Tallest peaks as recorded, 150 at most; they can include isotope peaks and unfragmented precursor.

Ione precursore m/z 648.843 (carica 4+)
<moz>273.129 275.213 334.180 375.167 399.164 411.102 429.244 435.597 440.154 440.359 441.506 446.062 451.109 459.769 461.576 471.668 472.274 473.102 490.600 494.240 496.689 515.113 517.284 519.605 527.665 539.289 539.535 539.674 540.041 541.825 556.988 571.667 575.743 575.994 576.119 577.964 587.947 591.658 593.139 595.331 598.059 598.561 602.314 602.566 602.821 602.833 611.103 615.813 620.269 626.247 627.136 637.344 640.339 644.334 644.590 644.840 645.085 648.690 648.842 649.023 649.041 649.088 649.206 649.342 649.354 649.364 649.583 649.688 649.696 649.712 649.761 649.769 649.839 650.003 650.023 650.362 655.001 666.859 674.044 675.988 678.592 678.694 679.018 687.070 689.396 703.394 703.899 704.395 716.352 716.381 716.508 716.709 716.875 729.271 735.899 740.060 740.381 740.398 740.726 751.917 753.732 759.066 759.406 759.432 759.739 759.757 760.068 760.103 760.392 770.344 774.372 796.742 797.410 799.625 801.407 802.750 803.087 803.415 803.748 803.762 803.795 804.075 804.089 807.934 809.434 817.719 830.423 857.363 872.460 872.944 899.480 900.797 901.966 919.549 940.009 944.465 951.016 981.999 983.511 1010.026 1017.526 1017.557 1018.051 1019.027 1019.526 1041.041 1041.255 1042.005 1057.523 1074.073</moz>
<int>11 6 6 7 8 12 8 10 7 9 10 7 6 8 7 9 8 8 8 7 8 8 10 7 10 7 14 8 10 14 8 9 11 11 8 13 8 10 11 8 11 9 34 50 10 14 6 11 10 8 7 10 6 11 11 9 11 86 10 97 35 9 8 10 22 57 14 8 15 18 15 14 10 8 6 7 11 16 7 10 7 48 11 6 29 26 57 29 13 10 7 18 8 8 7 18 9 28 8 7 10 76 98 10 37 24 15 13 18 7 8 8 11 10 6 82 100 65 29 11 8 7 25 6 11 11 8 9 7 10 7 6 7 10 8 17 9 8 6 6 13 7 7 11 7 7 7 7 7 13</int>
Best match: SVMGALASQATKDGKNDKKEEEKK
Confidence in the match: highly likely
Other candidates: n/a
Modifications: none | Formula: C107H186N32O40S | Monoisotopic mass: 2591.3225 Da | Share of listed intensity explained: 38% | Cleavages seen: 12 of 23 | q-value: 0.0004 | Source protein: 26S proteasome non-ATPase regulatory subunit 4 (Psmd4, O35226) | Observed mass: 2591.343 Da | Stretches of unproven order: S1-V2, S8-D13, G14-N16
Peaks accounted for:
275.21	y2
375.17	b4
429.24	int(QATK)
459.77	y7²⁺
517.28	y8²⁺
602.31	y22⁴⁺
602.57	y22⁴⁺ M+1
602.82	y22⁴⁺ M+2
644.33	b19³⁺
644.59	precursor-NH3⁴⁺
644.84	precursor-NH3⁴⁺ M+1
645.09	precursor-NH3⁴⁺ M+2
648.84	precursor⁴⁺
649.09	precursor⁴⁺ M+1
649.34	precursor⁴⁺ M+2
655.00	y17³⁺
666.86	y11²⁺
678.69	y18³⁺
716.38	y19³⁺
740.06	y20³⁺
740.40	y20³⁺ M+1
740.73	y20³⁺ M+2
759.07	y21³⁺
759.41	y21³⁺ M+1
759.74	y21³⁺ M+2
760.07	y21³⁺ M+3
802.75	y22³⁺
803.09	y22³⁺ M+1
803.42	y22³⁺ M+2
803.75	y22³⁺ M+3
830.42	y14-NH3²⁺
901.97	b18²⁺
982.00	y17²⁺
1017.53	y18²⁺
1074.07	y19²⁺

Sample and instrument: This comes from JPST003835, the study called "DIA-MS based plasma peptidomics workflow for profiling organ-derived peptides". The sample comes from Mus musculus. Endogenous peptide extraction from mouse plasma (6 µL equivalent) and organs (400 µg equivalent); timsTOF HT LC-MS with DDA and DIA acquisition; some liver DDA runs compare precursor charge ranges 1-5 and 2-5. Sample conditions: material: liver; extract: endogenous peptide extract. Prep note: protease digestion skipped. Spectrometer: timsTOF HT.